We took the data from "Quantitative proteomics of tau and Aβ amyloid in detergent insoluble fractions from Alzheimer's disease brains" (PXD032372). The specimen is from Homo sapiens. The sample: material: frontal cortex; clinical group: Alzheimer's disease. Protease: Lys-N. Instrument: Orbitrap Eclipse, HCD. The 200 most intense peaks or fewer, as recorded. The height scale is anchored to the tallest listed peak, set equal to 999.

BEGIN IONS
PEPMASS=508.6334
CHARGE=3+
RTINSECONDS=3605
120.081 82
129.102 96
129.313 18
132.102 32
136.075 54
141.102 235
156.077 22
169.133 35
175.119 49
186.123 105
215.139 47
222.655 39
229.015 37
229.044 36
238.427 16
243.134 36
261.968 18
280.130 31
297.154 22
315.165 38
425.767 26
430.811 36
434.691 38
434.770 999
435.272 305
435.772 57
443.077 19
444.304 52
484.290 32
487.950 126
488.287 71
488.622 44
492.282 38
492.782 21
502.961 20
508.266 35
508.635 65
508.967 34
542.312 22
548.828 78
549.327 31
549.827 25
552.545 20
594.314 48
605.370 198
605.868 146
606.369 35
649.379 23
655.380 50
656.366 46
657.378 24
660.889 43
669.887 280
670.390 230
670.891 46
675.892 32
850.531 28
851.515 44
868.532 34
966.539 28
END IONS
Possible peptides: {"GKEIIDPVLDRIR": 0.90}
Mods: none
Calculated monoisotopic mass: 1522.8831 Da
Precursor mass error: -3.1 ppm
Annotation:
m/z 175.119: y(1)+
m/z 186.123: b(2)+
m/z 215.139: EI-CO internal
m/z 222.655: y(3)++
m/z 243.134: EI internal
m/z 297.154: b(3)-H2O+
m/z 315.165: b(3)+
m/z 425.767: y(7)-H2O++
m/z 434.770: y(7)++
m/z 435.272: y(7)++ iso1
m/z 435.772: y(7)++ iso2
m/z 444.304: y(3)+
m/z 484.290: VLDR internal
m/z 492.282: y(8)++
m/z 492.782: y(8)++ iso1
m/z 502.961: p-NH3+++
m/z 508.635: p+++
m/z 508.967: p+++ iso1
m/z 548.828: y(9)++
m/z 549.327: y(9)++ iso1
m/z 549.827: y(9)++ iso2
m/z 605.370: y(10)++
m/z 605.868: y(10)++ iso1
m/z 606.369: y(10)++ iso2
m/z 655.380: y(5)-NH3+
m/z 656.366: b(6)+
m/z 660.889: y(11)-H2O++
m/z 669.887: y(11)++
m/z 670.390: y(11)++ iso1
m/z 670.891: y(11)++ iso2
m/z 850.531: y(7)-H2O+
m/z 851.515: y(7)-NH3+
m/z 868.532: y(7)+
m/z 966.539: y(8)-NH3+